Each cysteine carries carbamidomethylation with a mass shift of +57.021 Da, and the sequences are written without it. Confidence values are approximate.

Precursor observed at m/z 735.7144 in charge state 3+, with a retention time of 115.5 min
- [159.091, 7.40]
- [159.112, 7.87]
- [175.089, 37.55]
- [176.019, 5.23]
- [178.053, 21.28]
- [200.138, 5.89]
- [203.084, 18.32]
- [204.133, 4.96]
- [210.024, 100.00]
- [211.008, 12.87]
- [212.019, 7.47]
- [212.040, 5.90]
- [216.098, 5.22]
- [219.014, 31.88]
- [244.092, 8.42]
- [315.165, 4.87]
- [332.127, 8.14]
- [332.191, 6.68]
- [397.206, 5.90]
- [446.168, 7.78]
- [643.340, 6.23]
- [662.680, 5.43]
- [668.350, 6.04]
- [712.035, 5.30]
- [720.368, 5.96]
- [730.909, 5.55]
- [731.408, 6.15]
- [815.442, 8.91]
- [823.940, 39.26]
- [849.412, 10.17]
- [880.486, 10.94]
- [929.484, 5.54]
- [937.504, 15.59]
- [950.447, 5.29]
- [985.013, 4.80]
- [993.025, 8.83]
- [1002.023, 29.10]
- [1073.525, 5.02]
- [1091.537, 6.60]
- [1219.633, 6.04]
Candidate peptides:
1. AMENIGELKKEIEEMKQGK (firm)
Mods: none; Elemental formula: C93H161N25O32S2; Calculated monoisotopic mass: 2204.1181 Da; Precursor mass error: +1.5 ppm; Explained intensity: 51%; Bond coverage: 12 of 18; Neutral mass: 2204.121 Da; Residues the ladder does not order: G6-E7, L8-K9, E11-I12, E14-K16, G18-K19
Assigned peaks: a2 = 175.089, b2 = 203.084, y2 = 204.133, internal EN-CO = 216.098, internal EN = 244.092, y3-NH3 = 315.165, b3 = 332.127, y3 = 332.191, b4 = 446.168, y17^3 = 668.350, y18^3 = 712.035, y6 = 720.368, y12^2 = 730.909, y12^2 13C = 731.408, y14^2 = 823.940, y7 = 849.412, y15^2 = 880.486, y16^2 = 937.504, y17-H2O^2 = 993.025, y17^2 = 1002.023, y9-H2O = 1073.525, y9 = 1091.537, y10 = 1219.633

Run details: Species listed for the study: Homo sapiens and Mus musculus. The proteins had been digested by trypsin. MS/MS acquired on Q Exactive.